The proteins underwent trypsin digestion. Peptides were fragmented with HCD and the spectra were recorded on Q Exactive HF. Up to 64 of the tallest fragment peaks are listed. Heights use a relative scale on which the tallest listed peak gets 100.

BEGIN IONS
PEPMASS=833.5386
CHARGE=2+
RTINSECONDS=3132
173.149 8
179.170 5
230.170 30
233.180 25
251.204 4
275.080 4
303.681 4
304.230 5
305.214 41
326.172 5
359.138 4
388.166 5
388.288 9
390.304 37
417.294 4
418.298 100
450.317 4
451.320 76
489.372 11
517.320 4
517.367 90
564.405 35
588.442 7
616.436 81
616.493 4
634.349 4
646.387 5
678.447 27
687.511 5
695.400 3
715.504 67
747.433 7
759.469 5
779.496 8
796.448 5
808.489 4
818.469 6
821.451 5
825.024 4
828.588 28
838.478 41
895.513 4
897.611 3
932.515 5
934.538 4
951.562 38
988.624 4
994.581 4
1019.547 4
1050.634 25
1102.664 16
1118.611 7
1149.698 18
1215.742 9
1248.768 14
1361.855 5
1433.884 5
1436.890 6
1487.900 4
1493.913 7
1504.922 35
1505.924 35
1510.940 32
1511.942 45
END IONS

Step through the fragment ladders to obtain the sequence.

Neutral mass 1665.063 Da (precursor m/z 833.5386, 2+).

The y-ion series, read from the C-terminus, with a start of 19.018 (water plus a proton):
y1 451.320: +432.302 = K(+304.21)
y2 564.405: +113.085 = L/I
y3 678.447: +114.042 = N
y4 838.478: +160.031 = C(+57.02)
y5 951.562: +113.084 = L/I
y6 1050.634: +99.072 = V
y7 1149.698: +99.064 = V
y8 1248.768: +99.070 = V
From the last y ion up to MH+: 417.30 = L/I with the terminal +304.21

We read the b series from the N-terminus, starting from a proton (1.007):
b1 418.298: +417.291 = L/I with the terminal +304.21
b2 517.367: +99.069 = V
b3 616.436: +99.069 = V
b4 715.504: +99.068 = V
b5 828.588: +113.084 = L/I
b6 988.624: +160.036 = C(+57.02)
b7 1102.664: +114.040 = N
b8 1215.742: +113.078 = L/I
Step from the last b ion to MH+ less water: 432.32 = K(+304.21)

The assignment is [TMTpro]-LVVVLC[Carbamidomethyl]NLK[TMTpro], and calculation gives its mass as 1665.051 Da. The steps do not tell L from I, so the letters chosen there are not shown by the ladders.

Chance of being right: 0.90
Peak identities: [(275.08, "int(C[Carbamidomethyl]N)"), (305.21, "whole tag"), (388.17, "int(LC[Carbamidomethyl]N)"), (390.30, "a1"), (418.30, "b1"), (451.32, "y1"), (489.37, "a2"), (517.37, "b2"), (564.41, "y2"), (588.44, "a3"), (616.44, "b3"), (678.45, "y3"), (687.51, "a4"), (715.50, "b4"), (821.45, "y4-NH3"), (825.02, "precursor-NH3 2+"), (828.59, "b5"), (838.48, "y4"), (934.54, "y5-NH3"), (951.56, "y5"), (988.62, "b6"), (1050.63, "y6"), (1102.66, "b7"), (1149.70, "y7"), (1215.74, "b8"), (1248.77, "y8")]